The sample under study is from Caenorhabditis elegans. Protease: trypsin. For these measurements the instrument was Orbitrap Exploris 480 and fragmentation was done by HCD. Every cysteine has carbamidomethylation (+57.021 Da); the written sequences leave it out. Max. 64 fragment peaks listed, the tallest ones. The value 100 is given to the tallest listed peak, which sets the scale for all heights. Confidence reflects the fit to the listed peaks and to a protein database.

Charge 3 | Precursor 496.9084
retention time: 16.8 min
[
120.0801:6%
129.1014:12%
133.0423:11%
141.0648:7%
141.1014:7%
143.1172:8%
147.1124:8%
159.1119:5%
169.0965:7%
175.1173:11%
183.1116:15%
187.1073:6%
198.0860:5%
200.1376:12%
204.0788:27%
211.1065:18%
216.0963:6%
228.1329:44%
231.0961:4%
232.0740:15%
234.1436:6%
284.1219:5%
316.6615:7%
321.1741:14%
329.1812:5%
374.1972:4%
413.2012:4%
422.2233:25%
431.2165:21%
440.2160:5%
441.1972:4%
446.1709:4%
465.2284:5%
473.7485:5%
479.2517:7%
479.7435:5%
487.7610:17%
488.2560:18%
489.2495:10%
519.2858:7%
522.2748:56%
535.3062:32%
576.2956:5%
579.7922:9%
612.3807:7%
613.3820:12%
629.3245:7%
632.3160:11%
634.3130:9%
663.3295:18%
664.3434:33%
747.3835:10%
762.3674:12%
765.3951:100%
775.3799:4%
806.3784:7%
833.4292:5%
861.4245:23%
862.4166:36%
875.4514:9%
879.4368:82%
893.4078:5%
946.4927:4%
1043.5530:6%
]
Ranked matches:
* CAVDPALQDKSER | 99%
Chemical formula: C60H101N19O23S
Mass error: -0.3 ppm
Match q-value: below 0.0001
Protein match: CAP-G condensin subunit (capg-2, Q20818)
Location: 308-320
Taxon: Caenorhabditis elegans
Stretches of unproven order: C1-A2, K10-E12
Assigned peaks:
| m/z | ion |
|---|---|
| 522.2748 | y9²⁺ |
| 204.0788 | a2 |
| 232.0740 | b2 |
| 762.3674 | y6 |
| 175.1173 | y1 |
| 133.0423 | a1 |
| 875.4514 | y7 |
| 634.3130 | y5 |
| 579.7922 | y10²⁺ |
| 629.3245 | y11²⁺ |
| 519.2858 | y4 |
| 1043.5530 | y9 |
| 473.7485 | y8²⁺ |
| 284.1219 | internal DPA |
| 446.1709 | b4 |
| 946.4927 | y8 |